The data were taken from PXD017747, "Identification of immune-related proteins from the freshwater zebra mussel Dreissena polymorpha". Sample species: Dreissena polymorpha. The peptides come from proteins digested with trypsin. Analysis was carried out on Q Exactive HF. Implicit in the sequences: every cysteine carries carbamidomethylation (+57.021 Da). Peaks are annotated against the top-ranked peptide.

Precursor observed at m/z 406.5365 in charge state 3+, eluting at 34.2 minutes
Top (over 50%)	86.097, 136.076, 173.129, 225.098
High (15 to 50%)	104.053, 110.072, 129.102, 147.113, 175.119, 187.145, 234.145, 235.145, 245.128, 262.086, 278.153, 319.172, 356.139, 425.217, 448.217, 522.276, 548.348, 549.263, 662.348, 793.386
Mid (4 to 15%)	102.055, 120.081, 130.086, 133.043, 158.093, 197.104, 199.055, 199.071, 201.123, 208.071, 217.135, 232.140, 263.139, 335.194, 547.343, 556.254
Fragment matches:
86.10,imm. L/I
102.06,imm. E
104.05,imm. M
110.07,imm. H
158.09,y1-NH3
173.13,a2
175.12,y1
197.10,SH-CO internal
201.12,b2
225.10,SH internal
232.14,y2
319.17,y3
356.14,SHM internal
425.22,b4
448.22,y4
549.26,y5
556.25,b5
662.35,y6
793.39,y7
Proposed peptides: {"SLSHMLTESGR": "confident, 99%"}
Mods: none | Theoretical neutral mass: 1216.5870 Da | Share of listed intensity explained: 57% | Bond coverage: 8 of 10 | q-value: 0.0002 | Source protein: Uncharacterized protein (DPMN_135829, A0A9D4JC29) | Location: 108-118 | Protein's organism: Dreissena polymorpha | Precursor neutral mass: 1216.588 Da | Residues whose order the peaks leave open: S1-L2, S3-H4